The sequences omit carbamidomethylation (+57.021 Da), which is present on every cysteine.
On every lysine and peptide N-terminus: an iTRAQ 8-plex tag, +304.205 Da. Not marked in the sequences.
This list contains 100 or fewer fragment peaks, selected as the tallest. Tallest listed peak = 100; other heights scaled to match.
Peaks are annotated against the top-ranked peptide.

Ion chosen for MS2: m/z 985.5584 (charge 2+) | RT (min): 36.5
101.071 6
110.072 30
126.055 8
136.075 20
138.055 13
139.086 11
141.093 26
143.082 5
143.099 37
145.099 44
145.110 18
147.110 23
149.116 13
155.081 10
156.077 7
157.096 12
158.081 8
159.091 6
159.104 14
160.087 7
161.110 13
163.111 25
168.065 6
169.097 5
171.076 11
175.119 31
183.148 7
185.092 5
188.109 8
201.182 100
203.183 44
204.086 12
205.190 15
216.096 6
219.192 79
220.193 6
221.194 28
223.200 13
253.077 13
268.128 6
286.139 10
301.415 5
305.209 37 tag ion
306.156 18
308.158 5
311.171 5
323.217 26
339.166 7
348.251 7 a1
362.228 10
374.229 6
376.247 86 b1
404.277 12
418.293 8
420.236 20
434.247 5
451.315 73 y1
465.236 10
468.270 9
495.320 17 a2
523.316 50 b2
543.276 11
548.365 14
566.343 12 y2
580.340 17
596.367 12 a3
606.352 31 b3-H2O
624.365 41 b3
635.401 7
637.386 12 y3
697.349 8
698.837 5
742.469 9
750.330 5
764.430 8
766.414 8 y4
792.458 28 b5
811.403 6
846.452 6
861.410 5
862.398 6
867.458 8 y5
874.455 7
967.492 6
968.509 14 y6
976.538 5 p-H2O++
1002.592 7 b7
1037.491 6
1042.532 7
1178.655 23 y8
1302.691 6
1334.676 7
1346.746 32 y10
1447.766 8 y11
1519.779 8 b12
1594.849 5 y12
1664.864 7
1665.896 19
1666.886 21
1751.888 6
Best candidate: AFTPAPITTEADK [almost certain]
PTMs: only the fixed ones
Chemical formula: C75[13C]14H144N20[15N]2O27
Theoretical neutral mass: 1969.0982 Da
Precursor mass error: +2.1 ppm
Explained intensity: 32%
Bonds covered: 10 of 12
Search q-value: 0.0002
From protein: Large ribosomal subunit protein mL46 (C7M84_016884, A0A423SLV6)
Precursor neutral mass: 1969.102 Da
Order taken from the database: P4-A5, P6-I7

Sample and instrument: Derived from Penaeus vannamei. Conditions of this sample: material: hepatopancreas; treatment: white spot syndrome virus infection; time: 12 h post infection. Cleavage enzyme: trypsin. Note that the instrument was Q Exactive HF.